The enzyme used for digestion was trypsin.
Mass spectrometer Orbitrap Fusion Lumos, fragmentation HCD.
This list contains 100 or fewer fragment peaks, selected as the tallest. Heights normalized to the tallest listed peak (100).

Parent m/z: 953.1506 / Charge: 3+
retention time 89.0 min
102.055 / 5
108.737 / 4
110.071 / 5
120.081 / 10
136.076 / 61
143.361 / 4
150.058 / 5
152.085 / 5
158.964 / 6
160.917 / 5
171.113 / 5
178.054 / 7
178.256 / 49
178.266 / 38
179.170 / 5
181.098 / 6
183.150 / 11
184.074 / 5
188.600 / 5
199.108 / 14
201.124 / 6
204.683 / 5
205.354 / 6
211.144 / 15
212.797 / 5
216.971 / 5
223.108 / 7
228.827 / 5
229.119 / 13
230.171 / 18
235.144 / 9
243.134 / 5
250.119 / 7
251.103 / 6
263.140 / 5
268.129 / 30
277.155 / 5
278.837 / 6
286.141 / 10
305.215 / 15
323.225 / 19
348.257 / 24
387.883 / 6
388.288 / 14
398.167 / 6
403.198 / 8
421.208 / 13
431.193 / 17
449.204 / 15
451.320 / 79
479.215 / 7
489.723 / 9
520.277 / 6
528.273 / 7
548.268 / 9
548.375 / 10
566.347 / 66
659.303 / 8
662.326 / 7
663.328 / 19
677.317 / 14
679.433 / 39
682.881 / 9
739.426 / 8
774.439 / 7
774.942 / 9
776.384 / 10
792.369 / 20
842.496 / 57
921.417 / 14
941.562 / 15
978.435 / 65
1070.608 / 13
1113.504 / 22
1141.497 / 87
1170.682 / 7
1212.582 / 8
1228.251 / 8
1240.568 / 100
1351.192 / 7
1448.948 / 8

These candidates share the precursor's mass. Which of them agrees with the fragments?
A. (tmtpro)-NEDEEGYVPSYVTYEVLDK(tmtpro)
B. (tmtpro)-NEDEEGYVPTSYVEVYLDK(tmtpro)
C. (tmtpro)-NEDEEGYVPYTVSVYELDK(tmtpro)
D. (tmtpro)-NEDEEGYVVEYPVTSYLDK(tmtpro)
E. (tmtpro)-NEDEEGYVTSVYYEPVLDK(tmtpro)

(tmtpro)-NEDEEGYVPTSYVEVYLDK(tmtpro), candidate B. Matched b and y ions stand at 10 for A, 12 for B, 10 for C, 10 for D and 9 for E.

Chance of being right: 99%
Fragment ions:
- y1, 451.320
- y2, 566.347
- y3, 679.433
- y4, 842.496
- y5, 941.562
- y6, 1070.608
- b3, 663.328
- b4, 792.369
- b5, 921.417
- b6, 978.435
- b7, 1141.497
- b8, 1240.568
- a7, 1113.504
- internal PT-CO, 171.113
- internal PT-H2O, 181.098
- internal PT, 199.108
- internal VE-CO, 201.124
- internal SY-CO, 223.108
- internal VE, 229.119
- internal YV-CO, 235.144
- internal SY, 251.103
- internal YV, 263.140
- internal PTS-H2O, 268.129
- internal YL, 277.155
- internal PTS, 286.141
- internal EGYV, 449.204
- internal SYVE, 479.215
- internal PTSYV, 548.268
- internal PTSYVE, 677.317
- E immonium, 102.055
- Y immonium, 136.076
- cleaved tag, 305.215